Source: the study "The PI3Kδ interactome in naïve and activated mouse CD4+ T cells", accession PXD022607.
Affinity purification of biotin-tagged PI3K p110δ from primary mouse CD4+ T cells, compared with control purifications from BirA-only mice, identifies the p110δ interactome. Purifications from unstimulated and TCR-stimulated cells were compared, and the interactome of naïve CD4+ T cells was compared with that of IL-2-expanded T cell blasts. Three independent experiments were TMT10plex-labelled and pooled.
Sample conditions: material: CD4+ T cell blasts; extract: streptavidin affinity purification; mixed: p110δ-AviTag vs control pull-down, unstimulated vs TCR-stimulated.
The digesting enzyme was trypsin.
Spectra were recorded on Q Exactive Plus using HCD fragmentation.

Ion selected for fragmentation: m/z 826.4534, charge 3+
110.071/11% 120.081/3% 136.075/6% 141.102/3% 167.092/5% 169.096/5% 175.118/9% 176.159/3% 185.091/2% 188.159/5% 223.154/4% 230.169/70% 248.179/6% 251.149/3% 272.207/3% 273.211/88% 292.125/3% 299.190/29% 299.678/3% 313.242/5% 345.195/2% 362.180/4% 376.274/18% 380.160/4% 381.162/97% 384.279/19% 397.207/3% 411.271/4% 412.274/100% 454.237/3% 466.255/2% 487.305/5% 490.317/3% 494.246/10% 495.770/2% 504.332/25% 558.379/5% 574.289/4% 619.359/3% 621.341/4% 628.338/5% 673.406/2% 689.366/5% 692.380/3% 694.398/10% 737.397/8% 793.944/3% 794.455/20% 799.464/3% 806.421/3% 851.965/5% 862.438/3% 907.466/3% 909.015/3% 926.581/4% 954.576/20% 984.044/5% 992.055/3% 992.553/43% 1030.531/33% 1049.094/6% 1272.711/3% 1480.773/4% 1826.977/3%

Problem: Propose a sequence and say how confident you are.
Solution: [TMT6plex]-C[Trioxidation]IPALDSLK[TMT6plex]PANEDQK[TMT6plex] (confidence 90%)

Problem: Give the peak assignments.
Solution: b1 at 381.162; whole tag at 230.169; y14 2+ at 992.553; y7 at 1030.531; y2 at 504.332; y10 2+ at 794.455; y1 at 376.274; b2 at 494.246; y8 2+ at 694.398; y15 2+ at 1049.094; internal SLK[TMT6plex] at 558.379; y11 2+ at 851.965; y2-NH3 at 487.305; y14-NH3 2+ at 984.044; y3 at 619.359; internal PALD at 397.207; y5 at 862.438; a2 at 466.255; internal DSLK[TMT6plex] at 673.406